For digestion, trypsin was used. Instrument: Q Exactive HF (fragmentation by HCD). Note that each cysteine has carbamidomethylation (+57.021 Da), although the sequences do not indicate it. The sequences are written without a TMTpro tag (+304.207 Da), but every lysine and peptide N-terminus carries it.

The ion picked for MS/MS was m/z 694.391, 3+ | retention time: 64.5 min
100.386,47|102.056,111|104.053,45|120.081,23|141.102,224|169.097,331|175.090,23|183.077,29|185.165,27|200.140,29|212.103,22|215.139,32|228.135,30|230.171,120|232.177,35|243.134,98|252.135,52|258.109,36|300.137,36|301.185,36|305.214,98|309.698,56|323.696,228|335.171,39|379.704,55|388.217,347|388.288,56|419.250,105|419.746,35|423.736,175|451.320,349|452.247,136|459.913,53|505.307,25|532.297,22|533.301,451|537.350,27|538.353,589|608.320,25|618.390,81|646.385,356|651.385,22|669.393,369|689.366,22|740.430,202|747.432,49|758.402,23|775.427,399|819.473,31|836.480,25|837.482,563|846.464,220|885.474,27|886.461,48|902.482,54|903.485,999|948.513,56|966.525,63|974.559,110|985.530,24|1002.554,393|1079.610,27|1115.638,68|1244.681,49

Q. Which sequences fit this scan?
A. NNLEAGVIEPAMSK, probability 0.99

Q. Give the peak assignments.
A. 102.056 imm E; 104.053 imm M; 141.102 internal PA-CO; 169.097 internal PA; 200.140 internal NL-CO; 215.139 internal LE-CO; 228.135 internal NL; 243.134 internal LE; 258.109 internal EAG; 300.137 internal PAM; 305.214 cleaved tag; 451.320 y1; 505.307 a2; 533.301 b2; 538.353 y2; 618.390 a3; 646.385 b3; 651.385 y3-H2O; 669.393 y3; 740.430 y4; 747.432 a4; 758.402 b4-NH3; 775.427 b4; 819.473 y5-H2O; 837.482 y5; 846.464 b5; 885.474 b6-H2O; 886.461 b6-NH3; 903.485 b6; 948.513 y6-H2O; 966.525 y6; 974.559 a7; 985.530 b7-NH3; 1002.554 b7; 1079.610 y7; 1115.638 b8; 1244.681 b9